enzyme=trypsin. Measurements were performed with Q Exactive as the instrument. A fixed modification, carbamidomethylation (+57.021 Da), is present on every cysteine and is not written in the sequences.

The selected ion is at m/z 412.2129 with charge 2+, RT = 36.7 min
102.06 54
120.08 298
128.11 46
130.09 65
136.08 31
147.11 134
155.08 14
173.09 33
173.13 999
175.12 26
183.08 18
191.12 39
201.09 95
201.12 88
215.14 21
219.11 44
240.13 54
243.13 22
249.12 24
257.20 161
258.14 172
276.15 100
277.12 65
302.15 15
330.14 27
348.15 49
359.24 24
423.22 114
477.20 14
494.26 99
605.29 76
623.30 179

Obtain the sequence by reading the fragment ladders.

The 2+ precursor ion, m/z 412.2129, has neutral mass 822.411 Da.

Start at 19.018 (water plus a proton) and follow the y series from the C-terminus:
y1 147.11: +128.09 = K
y2 276.15: +129.04 = E
y3 423.22: +147.07 = F
y4 494.26: +71.04 = A
y5 623.30: +129.04 = E
From the final y ion to the full peptide (MH+): 200.12 = a gap consistent with L/I + S, or T + V

So far the sequence reads [200.12 Da]EAFEK, with masses in place of the unread parts.

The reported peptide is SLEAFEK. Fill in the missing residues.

200.12 Da is SL, whose residues add up to 200.116.
Its calculated mass is 822.412 Da, and the precursor gives 822.411.

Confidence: 98%
Assigned peaks:
173.13	a2
120.08	imm. F
623.30	y5
258.14	y2-18
147.11	y1
423.22	y3
276.15	y2
494.26	y4
201.09	EA internal
201.12	b2
605.29	y5-18
277.12	FE internal
130.09	y1-17
102.06	imm. E
348.15	EAF internal
219.11	AF internal
191.12	AF-28 internal
173.09	EA-28 internal
330.14	EAF-18 internal
249.12	FE-28 internal
243.13	LE internal
215.14	LE-28 internal
183.08	EA-18 internal
477.20	EAFE internal